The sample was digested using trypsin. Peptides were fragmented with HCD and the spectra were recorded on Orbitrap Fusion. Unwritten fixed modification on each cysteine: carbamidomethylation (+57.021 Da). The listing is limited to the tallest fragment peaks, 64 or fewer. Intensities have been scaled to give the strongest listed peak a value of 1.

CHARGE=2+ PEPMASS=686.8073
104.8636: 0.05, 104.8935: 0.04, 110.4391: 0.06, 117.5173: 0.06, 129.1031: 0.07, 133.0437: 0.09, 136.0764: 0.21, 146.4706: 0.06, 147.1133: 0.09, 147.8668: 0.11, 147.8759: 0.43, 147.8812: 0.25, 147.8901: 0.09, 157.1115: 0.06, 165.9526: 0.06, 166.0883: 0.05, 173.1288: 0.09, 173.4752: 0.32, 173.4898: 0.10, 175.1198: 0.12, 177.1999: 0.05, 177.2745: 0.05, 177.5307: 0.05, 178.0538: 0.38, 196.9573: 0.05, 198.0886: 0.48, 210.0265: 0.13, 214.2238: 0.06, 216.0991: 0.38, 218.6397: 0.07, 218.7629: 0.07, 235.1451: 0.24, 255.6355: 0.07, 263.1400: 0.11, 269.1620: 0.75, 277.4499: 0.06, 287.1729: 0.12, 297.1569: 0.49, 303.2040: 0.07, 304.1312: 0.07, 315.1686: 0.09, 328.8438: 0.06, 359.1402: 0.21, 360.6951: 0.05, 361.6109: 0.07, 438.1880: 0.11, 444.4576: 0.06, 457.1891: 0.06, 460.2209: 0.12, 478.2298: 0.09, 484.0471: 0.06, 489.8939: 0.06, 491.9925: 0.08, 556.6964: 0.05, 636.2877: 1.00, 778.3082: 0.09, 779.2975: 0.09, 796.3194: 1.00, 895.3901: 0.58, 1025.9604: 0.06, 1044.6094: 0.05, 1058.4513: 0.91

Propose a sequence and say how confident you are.
GGTVYVCPTCMK (confidence 99%)

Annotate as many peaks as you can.
y(5) (636.2877) | y(6) (796.3194) | y(8) (1058.4513) | y(7) (895.3901) | b(4)-18 (297.1569) | b(3)-18 (198.0886) | b(3) (216.0991) | internal VY-28 (235.1451) | immonium Y (136.0764) | internal CPT (359.1402) | a(4) (287.1729) | b(5)-18 (460.2209) | internal VY (263.1400) | y(3) (438.1880) | immonium C(cam) (133.0437) | y(6)-17 (779.2975) | y(1) (147.1133) | b(5) (478.2298) | b(4) (315.1686) | y(6)-18 (778.3082) | y(1)-18 (129.1031)